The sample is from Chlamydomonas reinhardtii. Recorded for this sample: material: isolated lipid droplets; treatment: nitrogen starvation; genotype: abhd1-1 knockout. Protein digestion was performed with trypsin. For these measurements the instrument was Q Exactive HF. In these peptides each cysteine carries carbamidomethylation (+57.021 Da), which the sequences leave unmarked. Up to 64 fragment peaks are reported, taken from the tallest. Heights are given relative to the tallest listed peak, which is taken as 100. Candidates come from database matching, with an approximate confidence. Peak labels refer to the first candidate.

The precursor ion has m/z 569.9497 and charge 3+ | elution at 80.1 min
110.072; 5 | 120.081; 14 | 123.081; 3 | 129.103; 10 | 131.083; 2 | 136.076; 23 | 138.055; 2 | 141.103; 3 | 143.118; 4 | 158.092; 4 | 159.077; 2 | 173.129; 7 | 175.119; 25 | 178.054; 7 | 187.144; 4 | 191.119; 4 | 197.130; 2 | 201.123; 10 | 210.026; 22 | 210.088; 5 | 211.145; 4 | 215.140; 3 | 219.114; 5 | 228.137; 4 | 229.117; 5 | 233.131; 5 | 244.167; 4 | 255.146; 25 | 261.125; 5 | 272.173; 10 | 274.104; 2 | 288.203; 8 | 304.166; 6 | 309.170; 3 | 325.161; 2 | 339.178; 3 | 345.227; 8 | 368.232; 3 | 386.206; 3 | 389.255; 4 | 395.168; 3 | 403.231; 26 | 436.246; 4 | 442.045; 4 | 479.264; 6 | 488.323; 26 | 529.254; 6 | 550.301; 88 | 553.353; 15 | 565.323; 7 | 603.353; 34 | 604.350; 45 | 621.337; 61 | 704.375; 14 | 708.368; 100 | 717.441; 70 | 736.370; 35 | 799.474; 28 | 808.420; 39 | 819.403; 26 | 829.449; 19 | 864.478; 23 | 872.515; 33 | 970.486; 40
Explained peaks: 110.072: Imm-H | 120.081: Imm-F | 131.083: internal-SA-CO | 136.076: Imm-Y | 158.092: y1-NH3 | 159.077: internal-SA | 175.119: y1 | 191.119: internal-AF-CO | 201.123: a2 | 219.114: internal-AF | 229.117: b2 | 304.166: y2 | 386.206: y3-NH3 | 395.168: internal-HAAD | 403.231: y3 | 479.264: b4 | 550.301: b5 | 621.337: b6 | 708.368: y6 | 736.370: b7 | 819.403: b8-H2O
Peptide: VELHAADTYSAFVER (0.99)
Modifications: none
Chemical formula: C76H114N20O25
Bond coverage: 9 of 14
Neutral mass: 1706.827 Da